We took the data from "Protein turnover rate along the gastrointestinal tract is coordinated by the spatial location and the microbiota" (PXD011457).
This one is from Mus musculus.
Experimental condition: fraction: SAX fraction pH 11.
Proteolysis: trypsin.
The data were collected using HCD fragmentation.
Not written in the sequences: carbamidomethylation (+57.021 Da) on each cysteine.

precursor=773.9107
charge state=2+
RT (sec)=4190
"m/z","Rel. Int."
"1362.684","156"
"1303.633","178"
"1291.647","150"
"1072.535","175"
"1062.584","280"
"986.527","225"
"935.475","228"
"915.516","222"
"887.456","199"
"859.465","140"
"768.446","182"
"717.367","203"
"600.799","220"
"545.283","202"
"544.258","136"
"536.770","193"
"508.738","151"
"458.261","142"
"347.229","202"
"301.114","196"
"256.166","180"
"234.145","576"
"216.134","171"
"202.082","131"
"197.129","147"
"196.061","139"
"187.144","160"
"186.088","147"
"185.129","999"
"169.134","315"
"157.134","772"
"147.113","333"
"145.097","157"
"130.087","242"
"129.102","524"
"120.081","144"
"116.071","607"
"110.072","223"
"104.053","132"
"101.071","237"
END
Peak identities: 147.11 -> y1, 234.15 -> y2, 347.23 -> y3, 768.45 -> y6, 915.52 -> y7, 458.26 -> y7++, 1062.58 -> y8, 1291.65 -> y10, 1362.68 -> y11, 717.37 -> y12++, 185.13 -> b2, 256.17 -> b3, 935.48 -> b8, 1072.54 -> b9, 536.77 -> b9++, 600.80 -> b10++, 129.10 -> y1-H2O, 130.09 -> y1-NH3, 216.13 -> y2-H2O, 157.13 -> a2, 186.09 -> AN internal, 301.11 -> AND internal, 101.07 -> imm Q, 110.07 -> imm H, 120.08 -> imm F
Putative peptide: LAANDFFRHQLSK
Certainty: firm, 99%
Runners-up: n/a
Mods: none | Chemical formula: C70H107N21O19 | Precursor mass error: +1.1 ppm | Intensity explained: 70% | Cleavages seen: 11 of 12 | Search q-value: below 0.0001 | Precursor neutral mass: 1545.807 Da